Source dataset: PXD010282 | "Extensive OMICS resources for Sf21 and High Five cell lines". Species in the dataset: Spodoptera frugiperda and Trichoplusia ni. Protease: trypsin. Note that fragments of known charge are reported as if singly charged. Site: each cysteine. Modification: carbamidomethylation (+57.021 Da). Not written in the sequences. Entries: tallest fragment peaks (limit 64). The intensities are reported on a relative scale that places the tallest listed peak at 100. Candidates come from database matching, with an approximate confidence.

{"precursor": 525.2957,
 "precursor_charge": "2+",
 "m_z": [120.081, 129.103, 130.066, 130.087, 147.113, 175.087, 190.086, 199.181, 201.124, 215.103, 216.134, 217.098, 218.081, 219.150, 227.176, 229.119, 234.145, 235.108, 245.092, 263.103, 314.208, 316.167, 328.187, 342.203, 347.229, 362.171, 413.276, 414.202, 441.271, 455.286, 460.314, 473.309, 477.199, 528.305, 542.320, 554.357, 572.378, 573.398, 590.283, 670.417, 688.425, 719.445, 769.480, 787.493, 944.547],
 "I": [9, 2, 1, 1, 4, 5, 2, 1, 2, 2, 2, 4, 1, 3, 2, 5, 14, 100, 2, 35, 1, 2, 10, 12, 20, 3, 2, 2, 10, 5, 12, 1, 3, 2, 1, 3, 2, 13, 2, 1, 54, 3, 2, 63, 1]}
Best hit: DFVDIILSK [99%]
PTMs: none
Molecular formula: C49H80N10O15
Calculated monoisotopic mass: 1048.5805 Da
Bond coverage: 7 of 8
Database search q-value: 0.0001
Observed mass: 1048.577 Da
Order not fixed by the main ion series: D1-F2
Peak labels: 147.113 y1, 234.145 y2, 347.229 y3, 460.314 y4, 573.398 y5, 688.425 y6, 787.493 y7, 263.103 b2, 362.171 b3, 477.199 b4, 590.283 b5, 129.103 y1-H2O, 130.087 y1-NH3, 216.134 y2-H2O, 670.417 y6-H2O, 769.480 y7-H2O, 245.092 b2-H2O, 235.108 a2, 199.181 II-CO internal, 201.124 LS internal, 215.103 VD internal, 227.176 II internal, 229.119 DI internal, 314.208 ILS internal, 328.187 VDI internal, 342.203 DII internal, 441.271 VDII internal, 455.286 DIIL internal, 120.081 Imm-F